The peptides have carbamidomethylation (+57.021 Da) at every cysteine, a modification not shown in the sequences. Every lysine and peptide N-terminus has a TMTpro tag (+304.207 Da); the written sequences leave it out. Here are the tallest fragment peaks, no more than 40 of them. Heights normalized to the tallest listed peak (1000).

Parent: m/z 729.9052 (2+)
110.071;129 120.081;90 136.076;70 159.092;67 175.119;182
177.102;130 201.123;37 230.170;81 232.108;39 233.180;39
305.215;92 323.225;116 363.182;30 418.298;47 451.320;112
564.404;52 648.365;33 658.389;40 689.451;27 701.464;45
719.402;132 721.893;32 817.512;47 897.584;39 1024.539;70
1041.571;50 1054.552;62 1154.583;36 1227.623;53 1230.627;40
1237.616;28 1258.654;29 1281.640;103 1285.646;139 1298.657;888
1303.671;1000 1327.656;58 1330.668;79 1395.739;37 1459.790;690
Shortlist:
1. TNQAYAAFLR, 90%
Modified residues: only the fixed ones
Theoretical neutral mass: 1457.7952 Da
Mass error: +0.5 ppm
Share of listed intensity explained: 14%
Backbone bonds with an ion: 4 of 9
Protein: Membrane-associated phosphatidylinositol transfer protein 1 (Pitpnm1, Q5U2N3)
Observed mass: 1457.796 Da
Order not shown by the fragments: T1-Q3, Y5-A7, F8-L9
Peak identities: Imm-F 120.081; Imm-Y 136.076; y1 175.119; cleaved tag 305.215; b3 648.365; b4 719.402; b7 1024.539; b8-17 1154.583

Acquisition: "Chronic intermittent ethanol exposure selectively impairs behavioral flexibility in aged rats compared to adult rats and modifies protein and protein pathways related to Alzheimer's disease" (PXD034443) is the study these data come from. The material is from Rattus norvegicus. Sample conditions: material: hippocampus; time: young adult (8 weeks old at start); tmt mix: ethanol gavage and water gavage rats; fraction: 8. For digestion, trypsin was used. Spectrometer: Q Exactive HF.